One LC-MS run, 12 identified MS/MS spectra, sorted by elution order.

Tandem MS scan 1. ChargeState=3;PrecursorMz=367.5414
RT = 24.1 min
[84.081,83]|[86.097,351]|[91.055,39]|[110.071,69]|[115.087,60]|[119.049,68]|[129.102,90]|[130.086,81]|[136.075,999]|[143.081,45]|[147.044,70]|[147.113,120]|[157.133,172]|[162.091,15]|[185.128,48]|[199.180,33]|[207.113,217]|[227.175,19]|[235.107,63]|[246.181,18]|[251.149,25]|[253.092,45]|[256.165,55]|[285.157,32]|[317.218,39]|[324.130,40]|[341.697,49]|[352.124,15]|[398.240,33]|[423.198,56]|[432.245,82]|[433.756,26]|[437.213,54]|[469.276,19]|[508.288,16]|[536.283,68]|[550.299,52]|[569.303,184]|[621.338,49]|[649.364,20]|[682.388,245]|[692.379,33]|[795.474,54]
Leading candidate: YAAILHDAVK (prob. 0.99)
Ion assignments:
- immonium Y, 136.075
- immonium L/I, 86.097
- y6, 682.388
- a2, 207.113
- y5, 569.303
- internal AI-CO, 157.133
- y1, 147.113
- y1-H2O, 129.102
- immonium K-NH3, 84.081
- y4, 432.245
- y1-NH3, 130.086
- immonium H, 110.071
- b2, 235.107
- internal AA-CO, 115.087
- internal HDAV, 423.198
- internal AAI, 256.165
- y7, 795.474
- internal LHDA, 437.213
- y6 2+, 341.697
- internal AI, 185.128
- internal HD, 253.092
- internal AA, 143.081
- internal HDA, 324.130
- y3, 317.218
- y7 2+, 398.240
- internal IL-CO, 199.180
- y5 2+, 285.157
- y8 2+, 433.756
- internal LH, 251.149
- y9 2+, 469.276
- internal IL, 227.175
- y2, 246.181

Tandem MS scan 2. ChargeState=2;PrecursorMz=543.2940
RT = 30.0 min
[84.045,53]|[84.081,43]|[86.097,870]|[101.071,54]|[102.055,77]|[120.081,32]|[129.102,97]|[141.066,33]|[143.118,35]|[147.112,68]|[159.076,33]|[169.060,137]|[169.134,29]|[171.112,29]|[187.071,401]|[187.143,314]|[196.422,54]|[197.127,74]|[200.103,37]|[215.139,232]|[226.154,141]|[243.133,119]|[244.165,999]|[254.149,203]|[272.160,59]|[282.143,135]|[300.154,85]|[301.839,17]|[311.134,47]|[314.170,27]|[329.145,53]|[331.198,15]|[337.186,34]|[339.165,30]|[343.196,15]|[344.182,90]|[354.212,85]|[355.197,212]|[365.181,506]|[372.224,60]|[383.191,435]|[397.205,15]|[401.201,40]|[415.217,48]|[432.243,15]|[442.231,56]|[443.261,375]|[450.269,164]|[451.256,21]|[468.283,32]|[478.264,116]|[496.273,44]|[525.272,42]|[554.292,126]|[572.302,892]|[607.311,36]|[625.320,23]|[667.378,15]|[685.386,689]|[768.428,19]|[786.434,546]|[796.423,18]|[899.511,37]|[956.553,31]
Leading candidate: EGLTLEAQPK (prob. 0.99)
Ion assignments:
- y2, 244.165
- y5, 572.302
- immonium L/I, 86.097
- y6, 685.386
- y7, 786.434
- b4-H2O, 383.191
- b2, 187.071
- y4, 443.261
- internal LT-CO, 187.143
- internal LT, 215.139
- y3-NH3, 355.197
- y2-H2O, 226.154
- b2-H2O, 169.060
- b3-H2O, 282.143
- y5-H2O, 554.292
- internal LE, 243.133
- y1-H2O, 129.102
- internal TLE, 344.182
- b3, 300.154
- y3-H2O, 354.212
- a1, 102.055
- internal LT-H2O, 197.127
- y1, 147.112
- y3, 372.224
- a3, 272.160
- internal LEAQ, 442.231
- immonium Q, 101.071
- internal EAQ, 329.145
- immonium E-H2O, 84.045
- internal TLEA, 415.217
- internal EAQ-H2O, 311.134
- b5-H2O, 496.273
- immonium K-NH3, 84.081
- b4, 401.201
- y8, 899.511
- internal AQ, 200.103
- internal GL-CO, 143.118
- a2, 159.076
- internal GL, 171.112
- internal LEA, 314.170
- b6-H2O, 625.320
- y7-H2O, 768.428
- y6 2+, 343.196
- y6-H2O, 667.378

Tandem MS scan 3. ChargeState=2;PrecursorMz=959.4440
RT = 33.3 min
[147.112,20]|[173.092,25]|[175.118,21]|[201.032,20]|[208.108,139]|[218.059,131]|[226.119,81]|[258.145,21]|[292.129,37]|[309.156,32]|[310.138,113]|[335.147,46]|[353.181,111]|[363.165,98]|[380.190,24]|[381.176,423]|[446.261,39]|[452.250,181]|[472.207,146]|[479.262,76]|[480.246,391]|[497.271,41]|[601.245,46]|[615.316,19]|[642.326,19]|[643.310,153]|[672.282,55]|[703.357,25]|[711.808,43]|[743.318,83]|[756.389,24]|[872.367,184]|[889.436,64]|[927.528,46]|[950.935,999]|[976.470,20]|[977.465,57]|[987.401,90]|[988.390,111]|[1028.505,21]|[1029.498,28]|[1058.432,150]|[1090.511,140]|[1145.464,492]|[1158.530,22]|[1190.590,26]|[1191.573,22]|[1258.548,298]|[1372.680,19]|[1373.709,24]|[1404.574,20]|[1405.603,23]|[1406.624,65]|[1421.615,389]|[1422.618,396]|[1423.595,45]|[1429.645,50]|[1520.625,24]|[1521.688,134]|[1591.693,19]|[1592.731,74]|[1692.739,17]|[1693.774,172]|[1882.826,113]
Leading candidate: QPTAVYLSADEAAEHC[+57.0215]R (prob. 0.99)
Ion assignments:
- prec-NH3 2+, 950.935
- y10, 1145.464
- b4-NH3, 381.176
- y12 isotope, 1422.618
- b5-NH3, 480.246
- y12, 1421.615
- y11, 1258.548
- y7, 872.367
- b6-NH3, 643.310
- y9, 1058.432
- y3, 472.207
- b2-H2O, 208.108
- b3-NH3, 310.138
- y8, 987.401
- y6, 743.318
- b2, 226.119
- b5-H2O, 479.262
- y5, 672.282
- b14-NH3, 1429.645
- y2, 335.147
- y4, 601.245
- b5, 497.271
- b3-H2O, 309.156
- b10-NH3, 1029.498
- internal TA, 173.092
- b4-H2O, 380.190
- b7-NH3, 756.389
- b11-NH3, 1158.530
- y1, 175.118
- b10-H2O, 1028.505
- y12-NH3, 1404.574
- y14, 1591.693
- b6-H2O, 642.326
- y15, 1692.739

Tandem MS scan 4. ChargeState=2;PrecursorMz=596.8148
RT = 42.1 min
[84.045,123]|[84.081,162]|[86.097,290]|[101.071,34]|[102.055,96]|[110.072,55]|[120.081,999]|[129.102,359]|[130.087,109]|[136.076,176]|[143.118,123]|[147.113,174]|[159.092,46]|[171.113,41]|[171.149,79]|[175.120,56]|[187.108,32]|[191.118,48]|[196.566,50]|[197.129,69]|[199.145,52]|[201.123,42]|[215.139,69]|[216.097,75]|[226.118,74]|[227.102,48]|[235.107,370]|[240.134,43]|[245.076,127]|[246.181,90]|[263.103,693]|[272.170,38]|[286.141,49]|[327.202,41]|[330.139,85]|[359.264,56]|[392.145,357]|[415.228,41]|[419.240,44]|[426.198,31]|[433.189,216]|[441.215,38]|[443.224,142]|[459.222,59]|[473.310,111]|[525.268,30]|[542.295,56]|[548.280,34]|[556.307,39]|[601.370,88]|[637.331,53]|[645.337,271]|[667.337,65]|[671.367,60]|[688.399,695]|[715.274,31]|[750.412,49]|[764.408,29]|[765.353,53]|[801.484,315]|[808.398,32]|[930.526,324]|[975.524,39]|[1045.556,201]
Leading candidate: FDEISQNLVK (prob. 0.99)
Ion assignments:
- immonium F, 120.081
- y6, 688.399
- b2, 263.103
- a2, 235.107
- y1-H2O, 129.102
- b3, 392.145
- y8, 930.526
- y7, 801.484
- immonium L/I, 86.097
- y9, 1045.556
- y1, 147.113
- immonium K-NH3, 84.081
- internal ISQN, 443.224
- internal DE, 245.076
- immonium E-H2O, 84.045
- y4, 473.310
- y1-NH3, 130.087
- immonium E, 102.055
- y2, 246.181
- y5, 601.370
- internal SQN, 330.139
- internal SQ, 216.097
- y6-NH3, 671.367
- y3, 359.264
- internal IS, 201.123
- internal NLV, 327.202
- immonium Q, 101.071

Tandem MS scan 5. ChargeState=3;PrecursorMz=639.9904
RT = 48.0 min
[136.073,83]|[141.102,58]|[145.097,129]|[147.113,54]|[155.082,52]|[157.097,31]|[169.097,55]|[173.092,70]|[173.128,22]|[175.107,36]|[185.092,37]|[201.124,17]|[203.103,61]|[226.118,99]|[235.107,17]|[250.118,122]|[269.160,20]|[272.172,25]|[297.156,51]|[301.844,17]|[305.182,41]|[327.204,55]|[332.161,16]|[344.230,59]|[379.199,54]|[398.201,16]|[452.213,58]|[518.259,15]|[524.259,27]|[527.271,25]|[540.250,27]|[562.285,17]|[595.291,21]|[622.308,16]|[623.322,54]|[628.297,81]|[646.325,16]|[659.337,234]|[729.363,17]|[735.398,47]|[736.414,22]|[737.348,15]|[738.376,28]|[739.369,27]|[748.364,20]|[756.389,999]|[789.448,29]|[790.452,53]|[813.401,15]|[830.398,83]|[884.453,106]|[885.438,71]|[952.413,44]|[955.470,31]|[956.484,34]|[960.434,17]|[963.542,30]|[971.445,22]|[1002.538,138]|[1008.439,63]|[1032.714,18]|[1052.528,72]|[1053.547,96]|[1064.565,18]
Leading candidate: TTFGLGSTTPAGAPPAADASK (prob. 0.90)
Ion assignments:
- y8, 756.389
- y7, 659.337
- y10, 884.453
- internal PAG, 226.118
- y12, 1052.528
- b2, 203.103
- internal PPAAD, 452.213
- internal PA-CO, 141.102
- internal PA, 169.097
- y1, 147.113
- internal PAGA, 297.156
- y3, 305.182
- b2-H2O, 185.092
- a2, 175.107
- y11, 955.470
- y8-H2O, 738.376
- y8-NH3, 739.369
- y6, 562.285
- b3-H2O, 332.161
- b7-H2O, 646.325
- y12-NH3 2+, 518.259

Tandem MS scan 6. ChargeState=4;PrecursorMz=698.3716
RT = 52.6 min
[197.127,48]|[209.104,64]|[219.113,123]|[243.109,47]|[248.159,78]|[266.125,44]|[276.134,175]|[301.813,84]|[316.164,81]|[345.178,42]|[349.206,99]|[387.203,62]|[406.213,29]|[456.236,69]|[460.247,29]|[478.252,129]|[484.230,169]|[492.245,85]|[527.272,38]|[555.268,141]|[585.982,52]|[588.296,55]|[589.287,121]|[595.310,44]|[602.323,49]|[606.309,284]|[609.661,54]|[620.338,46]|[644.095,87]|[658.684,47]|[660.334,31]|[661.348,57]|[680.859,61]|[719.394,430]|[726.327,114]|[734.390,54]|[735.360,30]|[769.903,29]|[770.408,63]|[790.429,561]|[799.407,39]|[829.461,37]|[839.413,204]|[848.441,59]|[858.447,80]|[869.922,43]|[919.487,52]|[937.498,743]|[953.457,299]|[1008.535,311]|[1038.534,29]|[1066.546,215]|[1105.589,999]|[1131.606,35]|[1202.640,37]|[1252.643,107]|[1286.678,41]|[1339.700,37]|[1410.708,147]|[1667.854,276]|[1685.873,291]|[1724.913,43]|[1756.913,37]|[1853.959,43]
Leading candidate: AFGAHAGNLNLKTDKFPAFAIQETTK (prob. 0.99)
Ion assignments:
- y10, 1105.589
- y8, 937.498
- y7, 790.429
- y6, 719.394
- y9, 1008.535
- b10, 953.457
- b16, 1685.873
- y5, 606.309
- b16-H2O, 1667.854
- b11, 1066.546
- b9, 839.413
- b3, 276.134
- b5, 484.230
- b14, 1410.708
- b6, 555.268
- y4, 478.252
- b2, 219.113
- y5-NH3, 589.287
- b8, 726.327
- y11, 1252.643
- y3, 349.206
- internal TDKF, 492.245
- internal FPA, 316.164
- y2, 248.159
- a5, 456.236
- internal AH, 209.104
- y7-NH3 2+, 387.203
- b24 3+, 848.441
- y5-H2O, 588.296
- y8-H2O, 919.487
- internal AGN, 243.109
- internal GAH, 266.125
- y15, 1724.913
- b18, 1853.959
- internal KTD, 345.178
- y24 2+, 1286.678
- a6, 527.272
- b15 2+, 769.903

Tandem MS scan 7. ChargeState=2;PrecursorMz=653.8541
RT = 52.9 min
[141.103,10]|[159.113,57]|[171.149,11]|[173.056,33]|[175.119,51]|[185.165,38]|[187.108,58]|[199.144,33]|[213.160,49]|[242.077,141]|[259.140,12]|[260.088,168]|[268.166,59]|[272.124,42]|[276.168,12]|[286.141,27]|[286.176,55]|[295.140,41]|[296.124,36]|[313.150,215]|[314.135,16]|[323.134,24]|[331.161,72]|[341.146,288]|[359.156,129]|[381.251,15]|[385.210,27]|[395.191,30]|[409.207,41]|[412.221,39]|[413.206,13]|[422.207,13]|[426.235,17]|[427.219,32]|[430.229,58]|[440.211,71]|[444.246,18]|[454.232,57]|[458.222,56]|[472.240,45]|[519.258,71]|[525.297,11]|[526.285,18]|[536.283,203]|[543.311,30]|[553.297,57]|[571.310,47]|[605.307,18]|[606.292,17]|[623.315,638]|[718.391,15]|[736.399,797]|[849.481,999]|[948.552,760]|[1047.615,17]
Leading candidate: GDSVVLISPYTR (prob. 0.99)
Ion assignments:
- y7, 849.481
- y6, 736.399
- y8, 948.552
- y5, 623.315
- b4-H2O, 341.146
- y4, 536.283
- b3, 260.088
- b3-H2O, 242.077
- b4, 359.156
- a4, 331.161
- b5-H2O, 440.211
- y4-NH3, 519.258
- internal SVV-H2O, 268.166
- a5, 430.229
- internal SV, 187.108
- internal SV-CO, 159.113
- b6-H2O, 553.297
- b5, 458.222
- internal SVV, 286.176
- y1, 175.119
- internal VL, 213.160
- b6, 571.310
- internal VL-CO, 185.165
- internal VV, 199.144
- b2, 173.056
- a6, 543.311
- y5-H2O, 605.307
- y9, 1047.615
- y5-NH3, 606.292
- y6-H2O, 718.391
- y3-NH3, 422.207
- y2-NH3, 259.140
- y2, 276.168
- internal VV-CO, 171.149

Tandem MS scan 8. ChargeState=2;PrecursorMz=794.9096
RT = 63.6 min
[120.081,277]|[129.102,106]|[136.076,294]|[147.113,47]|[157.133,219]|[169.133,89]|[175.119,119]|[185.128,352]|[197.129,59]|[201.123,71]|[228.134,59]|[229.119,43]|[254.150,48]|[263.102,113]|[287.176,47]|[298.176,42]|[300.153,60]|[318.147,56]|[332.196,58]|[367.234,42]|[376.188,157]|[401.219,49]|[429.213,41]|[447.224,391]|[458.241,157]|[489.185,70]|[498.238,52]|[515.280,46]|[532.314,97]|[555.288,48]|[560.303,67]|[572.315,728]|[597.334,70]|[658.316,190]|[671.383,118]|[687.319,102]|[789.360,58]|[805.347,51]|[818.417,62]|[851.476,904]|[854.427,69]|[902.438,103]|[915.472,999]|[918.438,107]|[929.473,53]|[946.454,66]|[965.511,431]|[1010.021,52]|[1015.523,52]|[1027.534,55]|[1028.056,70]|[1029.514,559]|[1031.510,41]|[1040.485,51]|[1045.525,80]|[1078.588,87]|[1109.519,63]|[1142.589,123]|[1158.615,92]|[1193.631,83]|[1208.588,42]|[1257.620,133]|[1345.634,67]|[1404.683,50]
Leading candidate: ALFDINPM[+15.9949]VPQTAR (prob. 0.99)
Ion assignments:
- y8, 915.472
- y8-CH4SO, 851.476
- y5, 572.315
- y9, 1029.514
- y9-CH4SO, 965.511
- b4, 447.224
- b2, 185.128
- immonium F, 120.081
- a2, 157.133
- y8 2+, 458.241
- internal LFD, 376.188
- y11, 1257.620
- y10, 1142.589
- y1, 175.119
- y6, 671.383
- internal FD, 263.102
- b8, 918.438
- a5, 532.314
- internal VP-CO, 169.133
- y11-CH4SO, 1193.631
- internal DI-CO, 201.123
- b5, 560.303
- y7, 818.417
- internal VP, 197.129
- internal IN, 228.134
- b3, 332.196
- y12, 1404.683
- y5-NH3, 555.288
- internal DI, 229.119
- b4-H2O, 429.213

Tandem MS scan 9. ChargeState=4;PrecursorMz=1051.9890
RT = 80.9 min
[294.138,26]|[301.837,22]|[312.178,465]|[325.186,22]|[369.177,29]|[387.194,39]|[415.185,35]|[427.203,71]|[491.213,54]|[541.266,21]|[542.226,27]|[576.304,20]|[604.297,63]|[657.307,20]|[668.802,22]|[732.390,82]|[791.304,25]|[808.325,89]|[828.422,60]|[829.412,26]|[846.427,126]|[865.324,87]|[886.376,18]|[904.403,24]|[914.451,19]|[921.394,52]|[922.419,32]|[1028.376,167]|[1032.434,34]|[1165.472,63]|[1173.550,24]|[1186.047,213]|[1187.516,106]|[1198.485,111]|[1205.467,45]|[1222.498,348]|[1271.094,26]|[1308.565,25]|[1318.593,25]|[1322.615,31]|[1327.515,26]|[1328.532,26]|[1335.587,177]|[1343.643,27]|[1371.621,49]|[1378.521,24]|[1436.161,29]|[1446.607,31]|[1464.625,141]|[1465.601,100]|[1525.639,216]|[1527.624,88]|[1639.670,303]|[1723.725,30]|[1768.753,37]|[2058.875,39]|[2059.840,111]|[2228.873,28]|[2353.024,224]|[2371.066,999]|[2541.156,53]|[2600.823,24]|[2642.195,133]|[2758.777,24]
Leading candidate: FGVTC[+57.0215]NELEDGIEVTGIPYTELKNPTEGIYC[+57.0215]YDDHR (prob. 0.90)
Ion assignments:
- y19, 2371.066
- y2, 312.178
- b11, 1222.498
- y13, 1639.670
- y19-H2O, 2353.024
- y12, 1525.639
- y19 2+, 1186.047
- b12, 1335.587
- y7, 1028.376
- b13, 1464.625
- y22, 2642.195
- y9, 1198.485
- b7, 808.325
- y6, 865.324
- internal PYTELK, 732.390
- y3, 427.203
- internal PYTEL, 604.297
- b10, 1165.472
- internal PYTE, 491.213
- y21, 2541.156
- b11-NH3, 1205.467
- b9-H2O, 1032.434
- b13-H2O, 1446.607
- y4, 542.226
- y21 2+, 1271.094
- y10, 1327.515
- b7-NH3, 791.304
- b8-NH3, 904.403
- y23 3+, 914.451

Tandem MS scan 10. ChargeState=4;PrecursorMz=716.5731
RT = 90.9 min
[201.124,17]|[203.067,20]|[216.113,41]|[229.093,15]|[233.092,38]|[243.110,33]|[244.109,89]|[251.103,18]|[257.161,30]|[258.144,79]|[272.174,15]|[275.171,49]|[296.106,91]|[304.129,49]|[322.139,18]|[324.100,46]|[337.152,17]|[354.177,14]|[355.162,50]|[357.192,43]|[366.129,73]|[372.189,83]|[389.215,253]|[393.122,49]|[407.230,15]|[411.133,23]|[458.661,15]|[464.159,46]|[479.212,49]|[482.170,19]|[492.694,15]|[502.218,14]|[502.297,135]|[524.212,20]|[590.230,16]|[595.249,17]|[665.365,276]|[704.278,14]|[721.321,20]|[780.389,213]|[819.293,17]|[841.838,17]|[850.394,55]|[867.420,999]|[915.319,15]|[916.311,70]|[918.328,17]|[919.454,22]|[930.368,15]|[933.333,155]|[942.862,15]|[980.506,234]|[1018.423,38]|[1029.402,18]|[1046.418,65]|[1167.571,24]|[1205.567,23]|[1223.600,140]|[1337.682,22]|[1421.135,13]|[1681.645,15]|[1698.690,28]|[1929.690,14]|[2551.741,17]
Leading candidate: GKC[+57.0215]EDDNNLC[+57.0215]YSALGWISDYLNQK (prob. 0.99)
Ion assignments:
- y7, 867.420
- y5, 665.365
- y3, 389.215
- y8, 980.506
- y6, 780.389
- b8, 933.333
- y10, 1223.600
- y4, 502.297
- internal C[+57.0215]Y-CO, 296.106
- internal GW, 244.109
- y3-NH3, 372.189
- y2-NH3, 258.144
- internal SDY, 366.129
- b8-NH3, 916.311
- b9, 1046.418
- y7-NH3, 850.394
- internal ISDY, 479.212
- y2, 275.171
- internal C[+57.0215]YS-H2O, 393.122
- internal YSA-H2O, 304.129
- internal C[+57.0215]Y, 324.100
- internal LGW, 357.192
- internal GW-CO, 216.113
- internal YS-H2O, 233.092
- a9, 1018.423
- internal NQ, 243.110
- y2-H2O, 257.161
- internal C[+57.0215]YS, 411.133
- internal SD, 203.067
- internal C[+57.0215]YSA, 482.170
- internal YS, 251.103
- b9-NH3, 1029.402
- internal YSA, 322.139
- b7, 819.293
- internal IS, 201.124
- b5, 590.230
- b4-H2O 2+, 229.093
- b8-NH3 2+, 458.661
- b8-H2O, 915.319

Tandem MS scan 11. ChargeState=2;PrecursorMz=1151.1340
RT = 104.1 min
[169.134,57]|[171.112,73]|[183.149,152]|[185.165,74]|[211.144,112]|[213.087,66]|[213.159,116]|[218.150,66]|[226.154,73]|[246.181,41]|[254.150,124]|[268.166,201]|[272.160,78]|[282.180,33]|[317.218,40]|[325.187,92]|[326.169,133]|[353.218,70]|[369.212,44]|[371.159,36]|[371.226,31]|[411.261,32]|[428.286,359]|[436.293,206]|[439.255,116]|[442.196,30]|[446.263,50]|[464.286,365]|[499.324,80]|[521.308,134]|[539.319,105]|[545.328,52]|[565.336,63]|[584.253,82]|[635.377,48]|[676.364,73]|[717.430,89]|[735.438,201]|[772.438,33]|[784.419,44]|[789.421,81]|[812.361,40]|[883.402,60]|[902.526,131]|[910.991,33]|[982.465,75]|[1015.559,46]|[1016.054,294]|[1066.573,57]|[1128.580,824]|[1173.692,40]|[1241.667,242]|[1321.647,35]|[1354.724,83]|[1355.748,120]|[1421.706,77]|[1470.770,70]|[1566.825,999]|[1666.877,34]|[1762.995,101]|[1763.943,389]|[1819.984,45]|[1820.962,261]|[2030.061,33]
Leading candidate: GITPLGPVPDILPLEEDVEAVK (prob. 0.99)
Ion assignments:
- y14, 1566.825
- y10, 1128.580
- b5-H2O, 464.286
- y11, 1241.667
- b8, 735.438
- internal PLG, 268.166
- internal PL-CO, 183.149
- b6-H2O, 521.308
- internal PDI, 326.169
- b3-H2O, 254.150
- internal PDIL, 439.255
- internal PL, 211.144
- b6, 539.319
- b8-H2O, 717.430
- internal PLEED, 584.253
- b3, 272.160
- b2, 171.112
- internal PD, 213.087
- y5, 545.328
- y4, 446.263
- internal PVPDIL, 635.377
- y19 2+, 1015.559
- y17, 1819.984
- b4, 369.212
- y2, 246.181
- y3, 317.218
- b12, 1173.692

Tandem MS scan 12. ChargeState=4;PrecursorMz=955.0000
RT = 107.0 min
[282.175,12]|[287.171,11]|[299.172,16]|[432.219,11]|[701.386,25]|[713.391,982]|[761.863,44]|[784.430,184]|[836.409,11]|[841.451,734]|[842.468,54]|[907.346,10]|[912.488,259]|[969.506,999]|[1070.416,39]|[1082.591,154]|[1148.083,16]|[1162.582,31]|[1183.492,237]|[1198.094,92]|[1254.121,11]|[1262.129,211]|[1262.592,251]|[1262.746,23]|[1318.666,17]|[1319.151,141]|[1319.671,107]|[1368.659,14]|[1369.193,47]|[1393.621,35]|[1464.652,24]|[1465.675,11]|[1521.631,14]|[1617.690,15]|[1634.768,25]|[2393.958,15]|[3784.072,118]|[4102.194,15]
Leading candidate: NDPEANHEYLPIAGLTSLTSKAAELVLGAGAPAIAEGR (prob. 0.90)
Ion assignments:
- y11, 969.506
- y7, 713.391
- y9, 841.451
- y10, 912.488
- b10, 1183.492
- b24 2+, 1262.129
- y8, 784.430
- y12, 1082.591
- b9, 1070.416
- b12, 1393.621
- b15, 1634.768
- b13, 1464.652
- b25 2+, 1318.666
- internal LGAG, 299.172
- internal SKA, 287.171
- y4, 432.219
- b8, 907.346

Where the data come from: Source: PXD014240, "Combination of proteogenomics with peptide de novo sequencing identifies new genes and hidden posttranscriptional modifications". Species: Sordaria macrospora. Recorded for this sample: strain: R19027 (wild type); genotype: wild type; genome: PRJNA391581; material: mycelium; time: 7 days; medium: BMM liquid medium; method: trypsin digestion, pH 8. Proteins were subjected to digestion with trypsin.